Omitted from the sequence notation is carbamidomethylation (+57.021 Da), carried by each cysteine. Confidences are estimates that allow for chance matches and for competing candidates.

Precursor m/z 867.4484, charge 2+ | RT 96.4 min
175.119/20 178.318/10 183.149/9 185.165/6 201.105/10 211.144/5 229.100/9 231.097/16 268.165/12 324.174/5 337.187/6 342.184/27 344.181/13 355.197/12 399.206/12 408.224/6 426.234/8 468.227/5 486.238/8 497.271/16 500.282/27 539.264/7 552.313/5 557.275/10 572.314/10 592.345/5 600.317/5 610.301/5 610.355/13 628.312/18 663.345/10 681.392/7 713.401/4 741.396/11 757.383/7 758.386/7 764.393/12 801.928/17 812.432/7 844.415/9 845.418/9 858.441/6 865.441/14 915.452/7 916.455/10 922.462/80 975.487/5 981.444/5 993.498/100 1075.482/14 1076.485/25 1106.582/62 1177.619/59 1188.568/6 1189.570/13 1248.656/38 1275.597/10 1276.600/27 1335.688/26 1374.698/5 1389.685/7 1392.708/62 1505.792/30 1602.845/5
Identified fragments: 175.119 [y1+], 183.149 [internal PL-CO], 201.105 [a2+], 211.144 [internal PL], 229.100 [b2+], 268.165 [internal PLG], 324.174 [b3-H2O+], 342.184 [b3+], 355.197 [internal PLGS], 399.206 [b4+], 426.234 [internal PLGSA], 468.227 [b5-H2O+], 486.238 [b5+], 497.271 [internal PLGSAA], 500.282 [y4+], 539.264 [b6-H2O+], 557.275 [b6+], 600.317 [a7+], 610.301 [b7-H2O+], 628.312 [b7+], 663.345 [y5+], 713.401 [a8+], 741.396 [b8+], 764.393 [y6+], 801.928 [y16++], 812.432 [b9+], 858.441 [prec-H2O++], 865.441 [y7+], 922.462 [y8+], 975.487 [y9-H2O+], 993.498 [y9+], 1106.582 [y10+], 1177.619 [y11+], 1248.656 [y12+], 1335.688 [y13+], 1374.698 [y14-H2O+], 1392.708 [y14+], 1505.792 [y15+], 1602.845 [y16+]
Plausible peptides:
  MPLGSAALAGTTYPIDR - 99%
Modified residues: none | Chemical formula: C76H124N20O24S | Calculated monoisotopic mass: 1732.8818 Da | Intensity explained: 76% | Bond coverage: 14 of 16 | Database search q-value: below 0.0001 | Neutral mass: 1732.882 Da

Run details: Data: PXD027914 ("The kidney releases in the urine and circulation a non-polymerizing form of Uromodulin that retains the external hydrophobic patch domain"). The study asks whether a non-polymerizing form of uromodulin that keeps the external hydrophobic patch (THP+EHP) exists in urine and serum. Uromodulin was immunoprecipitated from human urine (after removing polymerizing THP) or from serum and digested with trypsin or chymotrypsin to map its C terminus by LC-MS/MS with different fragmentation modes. Experimental condition: organism: Homo sapiens; method: Orbitrap Fusion Lumos, trypsin digest, EThcD. Peptides were produced with trypsin as the protease. These are HCD spectra.